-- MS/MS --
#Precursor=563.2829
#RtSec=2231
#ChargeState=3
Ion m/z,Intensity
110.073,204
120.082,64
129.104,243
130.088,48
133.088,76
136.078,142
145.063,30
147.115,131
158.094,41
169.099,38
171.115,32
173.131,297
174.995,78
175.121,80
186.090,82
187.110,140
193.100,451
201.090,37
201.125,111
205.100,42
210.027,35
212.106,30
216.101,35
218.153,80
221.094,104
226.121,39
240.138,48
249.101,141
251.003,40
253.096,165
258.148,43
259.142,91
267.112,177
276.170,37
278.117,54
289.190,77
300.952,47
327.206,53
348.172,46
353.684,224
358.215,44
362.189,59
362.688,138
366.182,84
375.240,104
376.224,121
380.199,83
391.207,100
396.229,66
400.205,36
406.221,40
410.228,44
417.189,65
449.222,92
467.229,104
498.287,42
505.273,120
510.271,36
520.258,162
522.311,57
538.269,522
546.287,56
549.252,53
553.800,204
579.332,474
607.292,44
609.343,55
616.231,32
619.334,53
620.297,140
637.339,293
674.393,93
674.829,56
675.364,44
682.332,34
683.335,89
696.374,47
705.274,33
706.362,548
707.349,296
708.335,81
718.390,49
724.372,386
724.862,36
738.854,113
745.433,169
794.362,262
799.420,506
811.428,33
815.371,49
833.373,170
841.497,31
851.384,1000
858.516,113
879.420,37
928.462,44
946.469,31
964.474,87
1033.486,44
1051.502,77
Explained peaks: 147.115 y1 +K | 218.153 y2 +A | 289.190 y3 +A | 376.224 y4 +S | 505.273 y5 +E | 620.297 y6 +D | 794.362 y8 +SS | 851.384 y9 +G | 964.474 y10 +I | 1051.502 y11 +S | 253.096 b2 +HD | 366.182 b3 +L | 467.229 b4 +T | 538.269 b5 +A | 637.339 b6 +V | 724.372 b7 +S | 362.688 b7(2+) | 129.104 y1-H2O | 130.088 y1-NH3 | 201.125 y2-NH3 | 358.215 y4-H2O | 833.373 y9-H2O | 417.189 y9-H2O(2+) | 1033.486 y11-H2O | 348.172 b3-H2O | 449.222 b4-H2O | 520.258 b5-H2O | 619.334 b6-H2O | 706.362 b7-H2O | 353.684 b7-H2O(2+) | 410.228 b8-H2O(2+) | 510.271 a5 | 609.343 a6 | 696.374 a7 | 145.063 int GS | 169.099 int VS-H2O | 171.115 int AV | 187.110 int VS | 240.138 int AVS-H2O | 258.148 int AVS | 110.073 immonium H
Proposed sequence: HDLTAVSIGSSDESAAK, firm, 99%
Calculated mass: 1686.8061 Da
Backbone bonds with an ion: 14 of 16
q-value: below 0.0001
Neutral mass: 1686.827 Da
Residues the ladder does not order: H1-D2
Likely also present: EHIAGLEVTR, charge 2, m/z 562.82; its peaks: 175.121 y1 | 267.112 b2 | 276.170 y2 | 375.240 y3 | 380.199 b3 | 674.393 y6 | 745.433 y7 | 858.516 y8

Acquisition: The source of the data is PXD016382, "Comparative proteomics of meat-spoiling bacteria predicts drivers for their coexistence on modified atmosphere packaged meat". Experimental condition: material: bacterial cells; medium: meat simulation medium; time: exponential growth phase. Digest: trypsin. The fragmentation method was HCD, and the measurements were made on Q Exactive HF-X.